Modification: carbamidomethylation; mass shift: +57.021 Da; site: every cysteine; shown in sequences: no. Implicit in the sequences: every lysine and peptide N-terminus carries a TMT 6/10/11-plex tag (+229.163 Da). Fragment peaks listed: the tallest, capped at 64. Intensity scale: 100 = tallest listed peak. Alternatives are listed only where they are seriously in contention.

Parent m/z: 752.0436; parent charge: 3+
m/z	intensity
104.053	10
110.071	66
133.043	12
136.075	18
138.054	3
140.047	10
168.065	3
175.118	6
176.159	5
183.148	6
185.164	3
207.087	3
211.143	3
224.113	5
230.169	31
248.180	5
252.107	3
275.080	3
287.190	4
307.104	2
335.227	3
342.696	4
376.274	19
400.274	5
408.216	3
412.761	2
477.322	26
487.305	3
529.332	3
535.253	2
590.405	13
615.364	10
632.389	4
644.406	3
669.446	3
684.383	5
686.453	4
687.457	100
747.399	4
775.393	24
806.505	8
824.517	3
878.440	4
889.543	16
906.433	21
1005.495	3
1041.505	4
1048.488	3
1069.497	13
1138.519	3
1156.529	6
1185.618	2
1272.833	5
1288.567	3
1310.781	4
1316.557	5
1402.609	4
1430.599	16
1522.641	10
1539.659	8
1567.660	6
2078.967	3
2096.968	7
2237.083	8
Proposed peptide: GLSQCMYSCNHPLTK, 0.99
Molecular formula: C90[13C]8H158N24[15N]2O28S3
Calculated monoisotopic mass: 2253.1110 Da
Precursor error: -0.9 ppm
Share of listed intensity explained: 79%
Bonds covered: 14 of 14
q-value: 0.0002
Order not shown by the fragments: none
Matched peaks: 376.274 y1 | 477.322 y2 | 590.405 y3 | 687.457 y4 | 824.517 y5 | 412.761 y5 2+ | 1185.618 y8 | 287.190 b1 | 400.274 b2 | 487.305 b3 | 615.364 b4 | 775.393 b5 | 906.433 b6 | 1069.497 b7 | 1156.529 b8 | 1316.557 b9 | 1430.599 b10 | 1567.660 b11 | 669.446 y4-H2O | 335.227 y4-H2O 2+ | 806.505 y5-H2O | 1138.519 b8-H2O | 747.399 a5 | 878.440 a6 | 1041.505 a7 | 1288.567 a9 | 1402.609 a10 | 1539.659 a11 | 183.148 int PL-CO | 211.143 int PL | 224.113 int NH-CO | 252.107 int NH | 275.080 int CN | 104.053 M immonium | 110.071 H immonium | 133.043 C(cam) immonium | 136.075 Y immonium | 230.169 tag ion

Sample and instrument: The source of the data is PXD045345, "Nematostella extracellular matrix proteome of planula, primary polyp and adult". In terms of species, the sample is from Nematostella vectensis. Conditions of this sample: material: decellularized mesoglea (extracellular matrix). Digested with trypsin. The instrument was Q Exactive.